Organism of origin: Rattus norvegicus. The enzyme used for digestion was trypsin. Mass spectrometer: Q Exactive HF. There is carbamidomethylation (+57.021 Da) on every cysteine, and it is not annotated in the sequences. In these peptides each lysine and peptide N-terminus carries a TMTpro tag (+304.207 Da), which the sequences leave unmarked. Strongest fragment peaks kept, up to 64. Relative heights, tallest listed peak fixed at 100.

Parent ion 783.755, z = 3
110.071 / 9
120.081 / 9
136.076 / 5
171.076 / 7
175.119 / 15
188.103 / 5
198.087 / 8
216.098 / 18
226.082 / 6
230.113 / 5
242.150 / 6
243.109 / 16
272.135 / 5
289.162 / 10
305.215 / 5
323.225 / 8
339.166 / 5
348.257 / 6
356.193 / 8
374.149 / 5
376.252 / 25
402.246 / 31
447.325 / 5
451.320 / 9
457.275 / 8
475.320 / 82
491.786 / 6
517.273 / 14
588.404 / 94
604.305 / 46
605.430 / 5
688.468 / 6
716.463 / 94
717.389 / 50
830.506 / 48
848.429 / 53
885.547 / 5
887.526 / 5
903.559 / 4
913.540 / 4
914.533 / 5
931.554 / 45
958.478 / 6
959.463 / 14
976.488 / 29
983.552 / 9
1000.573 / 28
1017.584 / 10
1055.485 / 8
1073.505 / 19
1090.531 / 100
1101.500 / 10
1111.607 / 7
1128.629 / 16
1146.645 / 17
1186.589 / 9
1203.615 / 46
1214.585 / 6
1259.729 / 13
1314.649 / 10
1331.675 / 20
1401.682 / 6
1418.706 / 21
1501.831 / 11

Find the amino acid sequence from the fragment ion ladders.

The precursor m/z of 783.755 at charge 3+ translates to a neutral mass of 2348.243 Da.

y series from the C-terminal end, starting value H2O + H+ (19.018):
y1 175.119: +156.101 = R
y2 289.162: +114.043 = N
y3 402.246: +113.084 = L/I
y4 517.273: +115.027 = D
y5 604.305: +87.032 = S
y6 717.389: +113.084 = L/I
y7 848.429: +131.040 = M
y8 976.488: +128.059 = Q
y9 1090.531: +114.043 = N
y10 1203.615: +113.084 = L/I
y11 1331.675: +128.060 = Q
y12 1418.706: +87.031 = S
Mass difference, last y ion to MH+: 930.54 = residues left unassigned

Reading the b ions from the N-terminus, with a proton (1.007) as the start:
b1 376.252: +375.245 = A with the terminal +304.21
b2 475.320: +99.068 = V
b3 588.404: +113.084 = L/I
b4 716.463: +128.059 = Q
b5 830.506: +114.043 = N
b6 931.554: +101.048 = T
b8 1146.645: +215.091 = a gap consistent with N + T, or Q + S
b9 1259.729: +113.084 = L/I
b11 1501.831: +242.102 = a gap consistent with N + Q

Sequence matched: AVLQNTSQINQMLSDLNR (theoretical mass 2348.244 Da). These steps cannot tell L from I.

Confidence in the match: very strong, 99%
Fragment ions: 175.119 [y1] | 289.162 [y2] | 402.246 [y3] | 517.273 [y4] | 604.305 [y5] | 717.389 [y6] | 848.429 [y7] | 976.488 [y8] | 1090.531 [y9] | 1203.615 [y10] | 1331.675 [y11] | 1418.706 [y12] | 376.252 [b1] | 475.320 [b2] | 588.404 [b3] | 716.463 [b4] | 830.506 [b5] | 931.554 [b6] | 1146.645 [b8] | 1259.729 [b9] | 1501.831 [b11] | 272.135 [y2-NH3] | 958.478 [y8-H2O] | 959.463 [y8-NH3] | 1073.505 [y9-NH3] | 1186.589 [y10-NH3] | 1314.649 [y11-NH3] | 1401.682 [y12-NH3] | 913.540 [b6-H2O] | 914.533 [b6-NH3] | 1000.573 [b7-H2O] | 1128.629 [b8-H2O] | 348.257 [a1] | 447.325 [a2] | 688.468 [a4] | 903.559 [a6] | 188.103 [internal NT-CO] | 198.087 [internal NT-H2O] | 216.098 [internal NT] | 242.150 [internal LQ] | 243.109 [internal QN] | 356.193 [internal LQN] | 374.149 [internal NQM] | 305.215 [cleaved tag]